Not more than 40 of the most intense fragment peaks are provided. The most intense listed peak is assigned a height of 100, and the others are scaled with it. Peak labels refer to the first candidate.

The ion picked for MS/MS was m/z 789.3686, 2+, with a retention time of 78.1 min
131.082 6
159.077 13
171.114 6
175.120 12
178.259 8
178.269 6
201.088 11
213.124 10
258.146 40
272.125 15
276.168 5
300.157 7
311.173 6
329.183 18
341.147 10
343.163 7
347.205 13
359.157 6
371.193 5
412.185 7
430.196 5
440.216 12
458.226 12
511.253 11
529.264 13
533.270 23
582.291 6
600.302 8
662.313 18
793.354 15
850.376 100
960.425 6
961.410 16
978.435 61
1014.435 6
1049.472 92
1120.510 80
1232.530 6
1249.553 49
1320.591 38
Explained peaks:
131.082: a2
159.077: b2
171.114: AV internal
175.120: y1
201.088: AE internal
258.146: b3
272.125: AEA internal
276.168: y2
300.157: VAE internal
311.173: b4-H2O
329.183: b4
343.163: AEAA internal
347.205: y3
359.157: GEAT internal
371.193: AVAE internal
440.216: b5-H2O
458.226: b5
511.253: b6-H2O
529.264: b6
533.270: y5
582.291: b7-H2O
600.302: b7
662.313: y6
793.354: y7
850.376: y8
960.425: y9-H2O
961.410: y9-NH3
978.435: y9
1049.472: y10
1120.510: y11
1232.530: y12-NH3
1249.553: y12
1320.591: y13
Interpretation: SAVAEAAQGMEGEATR (0.99)
Calculated mass: 1576.7151 Da; Error: +4.8 ppm; Protein match: Hypothetical conserved protein (RHE_CH02340, Q2K7R6); Protein positions: 1493-1508; Organism: Rhizobium etli

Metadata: The sample is from Rhizobium etli CFN 42. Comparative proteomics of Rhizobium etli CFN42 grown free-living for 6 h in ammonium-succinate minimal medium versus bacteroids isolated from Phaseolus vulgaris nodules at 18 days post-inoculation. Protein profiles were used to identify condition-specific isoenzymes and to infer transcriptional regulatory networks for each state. Cells lysed in urea/CHAPS, reduced, alkylated with IAA, ethanol-precipitated, lysines chemically acetylated, trypsin-digested, SDC removed; nano-LC-MS/MS on Orbitrap, MaxQuant label-free identification. Experimental condition: strain: CFN42; material: bacteroids from root nodules; setting: symbiosis with Phaseolus vulgaris; time: 18 days post-inoculation. Proteolysis was carried out with trypsin. Fragmentation was carried out by HCD, with LTQ as the instrument.